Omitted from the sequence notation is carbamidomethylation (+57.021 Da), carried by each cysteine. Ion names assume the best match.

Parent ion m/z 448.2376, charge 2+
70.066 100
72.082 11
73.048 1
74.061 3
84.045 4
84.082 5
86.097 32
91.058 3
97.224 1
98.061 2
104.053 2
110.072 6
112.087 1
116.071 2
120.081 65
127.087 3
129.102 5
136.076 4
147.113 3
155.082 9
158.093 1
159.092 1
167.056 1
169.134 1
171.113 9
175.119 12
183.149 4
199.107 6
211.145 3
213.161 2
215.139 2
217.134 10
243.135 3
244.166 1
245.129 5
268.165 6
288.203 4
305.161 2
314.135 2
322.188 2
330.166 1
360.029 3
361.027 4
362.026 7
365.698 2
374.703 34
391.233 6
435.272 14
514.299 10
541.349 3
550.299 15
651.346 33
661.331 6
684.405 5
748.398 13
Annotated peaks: 175.12 is y1 +R; 322.19 is y2 +F; 435.27 is y3 +L; 550.30 is y4 +D; 651.35 is y5 +T; 748.40 is y6 +P; 374.70 is y6++; 245.13 is b2 +FP; 158.09 is y1-NH3; 305.16 is y2-NH3; 365.70 is y6-H2O++; 217.13 is a2; 171.11 is int. PT-CO; 199.11 is int. PT; 314.14 is int. PTD; 330.17 is int. TDL; 70.07 is P immonium; 74.06 is T immonium; 86.10 is L/I immonium; 112.09 is R-NH3 immonium; 120.08 is F immonium
Match: FPTDLFR
Match probability: 0.99
Modified residues: none | Calculated mass: 894.4600 Da | Precursor error: +0.8 ppm | Bonds covered: 6 of 6 | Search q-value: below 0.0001 | Protein: Cyclohex-1-ene-1-carbonyl-CoA dehydrogenase (acdA, Q1D5U6) | Protein positions: 37-43 | Residues whose order the peaks leave open: none

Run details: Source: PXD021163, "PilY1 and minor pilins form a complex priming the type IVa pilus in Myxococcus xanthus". The sample was prepared from Myxococcus xanthus DK 1622. Experimental condition: strain: DK1622 derivative. Proteolysis was carried out with trypsin. The spectra were recorded on Q Exactive.